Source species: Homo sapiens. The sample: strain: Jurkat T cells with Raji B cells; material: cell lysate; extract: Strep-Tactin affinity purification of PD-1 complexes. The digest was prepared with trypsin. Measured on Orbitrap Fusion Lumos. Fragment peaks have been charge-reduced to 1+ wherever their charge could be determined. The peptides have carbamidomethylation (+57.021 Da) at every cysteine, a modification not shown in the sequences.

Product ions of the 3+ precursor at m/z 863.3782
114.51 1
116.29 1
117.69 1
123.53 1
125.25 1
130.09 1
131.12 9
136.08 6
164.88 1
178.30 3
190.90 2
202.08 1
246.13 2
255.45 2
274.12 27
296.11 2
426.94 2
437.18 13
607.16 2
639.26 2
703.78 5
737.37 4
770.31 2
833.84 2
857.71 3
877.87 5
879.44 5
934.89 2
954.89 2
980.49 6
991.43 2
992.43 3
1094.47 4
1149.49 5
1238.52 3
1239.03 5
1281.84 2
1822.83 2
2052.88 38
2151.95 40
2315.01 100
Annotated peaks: 737.37 (y7), 879.44 (y9 +AA), 980.49 (y10 +T), 934.89 (y17++), 991.43 (y18++ +L), 2052.88 (y19 +A), 2151.95 (y20 +V), 2315.01 (y21 +Y), 274.12 (b2 +LC), 437.18 (b3 +Y), 130.09 (y1-NH3), 1149.49 (y21-NH3++), 246.13 (a2), 857.71 (precursor-NH3+++), 136.08 (imm Y)
Plausible peptides:
#1 LCYVALDFEQEMATAASSSSLEK + a calcium ion in place of two protons (+37.947 Da) (site open) (0.40)
#2 anything else (0.60)